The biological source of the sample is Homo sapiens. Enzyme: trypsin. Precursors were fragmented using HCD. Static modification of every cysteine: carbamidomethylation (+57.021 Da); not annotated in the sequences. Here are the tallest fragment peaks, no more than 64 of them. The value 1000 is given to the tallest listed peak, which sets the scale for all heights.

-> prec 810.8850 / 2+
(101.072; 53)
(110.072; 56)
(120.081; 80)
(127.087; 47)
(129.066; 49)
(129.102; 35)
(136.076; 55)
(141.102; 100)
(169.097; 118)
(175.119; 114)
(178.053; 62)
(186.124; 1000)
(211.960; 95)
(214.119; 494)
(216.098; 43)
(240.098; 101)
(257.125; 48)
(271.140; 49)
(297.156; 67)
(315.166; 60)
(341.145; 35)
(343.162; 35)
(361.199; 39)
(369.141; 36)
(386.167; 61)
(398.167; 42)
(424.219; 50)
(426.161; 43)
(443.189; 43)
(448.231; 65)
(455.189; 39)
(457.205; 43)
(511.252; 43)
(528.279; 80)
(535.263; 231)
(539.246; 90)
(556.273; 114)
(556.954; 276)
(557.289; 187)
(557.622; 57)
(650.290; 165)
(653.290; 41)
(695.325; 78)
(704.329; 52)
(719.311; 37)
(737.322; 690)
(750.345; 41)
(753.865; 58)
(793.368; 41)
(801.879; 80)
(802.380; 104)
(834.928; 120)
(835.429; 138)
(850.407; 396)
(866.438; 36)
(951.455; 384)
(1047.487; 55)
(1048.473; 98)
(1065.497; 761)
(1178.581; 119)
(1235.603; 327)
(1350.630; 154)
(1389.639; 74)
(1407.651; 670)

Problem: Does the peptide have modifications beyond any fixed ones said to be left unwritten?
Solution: Reportable modification: yes; deamidation on N4.

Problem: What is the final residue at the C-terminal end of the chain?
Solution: It is arginine (R).

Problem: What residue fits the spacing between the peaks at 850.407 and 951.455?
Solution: Subtraction gives 101.048, which matches the residue mass of threonine (T) (101.048).

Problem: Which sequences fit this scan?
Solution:
- NVGN[Deamidated]GLNTLSDSSWR (confidence 0.99)

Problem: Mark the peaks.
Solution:
y1+	175.12
y2+	361.20
y3+	448.23
y4+	535.26
y5+	650.29
y6+	737.32
y7+	850.41
y8+	951.46
y9+	1065.50
y10+	1178.58
y11+	1235.60
y12+	1350.63
y13+	1407.65
y13++	704.33
y14++	753.87
b2+	214.12
b3+	271.14
b4+	386.17
b5+	443.19
b6+	556.27
y6-H2O+	719.31
y9-H2O+	1047.49
y9-NH3+	1048.47
y13-H2O+	1389.64
y13-H2O++	695.33
b4-NH3+	369.14
b5-NH3+	426.16
b6-NH3+	539.25
b7-NH3+	653.29
b9-H2O+	866.44
a2+	186.12
a6+	528.28
p-H2O++	801.88
p-NH3++	802.38
internal NT	216.10
internal GN[Deamidated]GL	343.16

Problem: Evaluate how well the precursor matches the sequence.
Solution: With a calculated m/z of 810.8843, the error comes to +0.9 ppm.

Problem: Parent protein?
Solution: E3 ubiquitin-protein ligase MARCHF7 (MARCHF7, Q9H992), residues 106 to 120.